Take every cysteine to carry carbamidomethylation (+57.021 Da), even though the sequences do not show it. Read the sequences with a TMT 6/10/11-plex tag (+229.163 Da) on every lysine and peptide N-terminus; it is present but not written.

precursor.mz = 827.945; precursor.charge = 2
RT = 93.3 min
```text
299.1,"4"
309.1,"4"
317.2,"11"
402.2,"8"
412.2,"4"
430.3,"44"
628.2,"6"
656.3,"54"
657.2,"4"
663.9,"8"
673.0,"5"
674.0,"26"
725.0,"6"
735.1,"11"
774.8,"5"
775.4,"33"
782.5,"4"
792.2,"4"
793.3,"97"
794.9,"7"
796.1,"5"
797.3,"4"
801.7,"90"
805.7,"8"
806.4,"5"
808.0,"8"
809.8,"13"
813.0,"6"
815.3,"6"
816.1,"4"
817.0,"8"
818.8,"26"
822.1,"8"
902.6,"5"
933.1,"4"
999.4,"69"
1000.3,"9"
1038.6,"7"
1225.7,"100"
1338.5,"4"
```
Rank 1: SIPEPPPLCYPR, probable, 90%
PTMs: only the fixed ones
Matched intensity: 47%
Bond coverage: 5 of 11
From protein: Rho GTPase-activating protein 23 (Arhgap23, Q69ZH9)
Position in protein: 181-192
Species: Mus musculus
Precursor neutral mass: 1653.875 Da
Residues whose order the peaks leave open: P3-E4, P7-R12
Peak assignments: 805.7 -> y6, 902.6 -> y7, 999.4 -> y8, 1225.7 -> y10, 1338.5 -> y11, 317.2 -> b1, 430.3 -> b2, 656.3 -> b4, 412.2 -> b2-H2O, 402.2 -> a2, 818.8 -> precursor-H2O^2, 657.2 -> b4+i, 1000.3 -> y8+i

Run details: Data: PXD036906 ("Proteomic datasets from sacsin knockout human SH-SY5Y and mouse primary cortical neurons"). The material is from Mus musculus. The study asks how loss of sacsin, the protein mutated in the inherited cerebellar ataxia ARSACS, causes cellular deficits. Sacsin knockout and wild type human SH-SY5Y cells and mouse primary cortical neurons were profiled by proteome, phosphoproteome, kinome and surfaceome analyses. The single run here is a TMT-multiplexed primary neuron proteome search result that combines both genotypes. For digestion, trypsin was used. Fragmented by CID. MS2 resolution: low (0.5 m/z tolerance).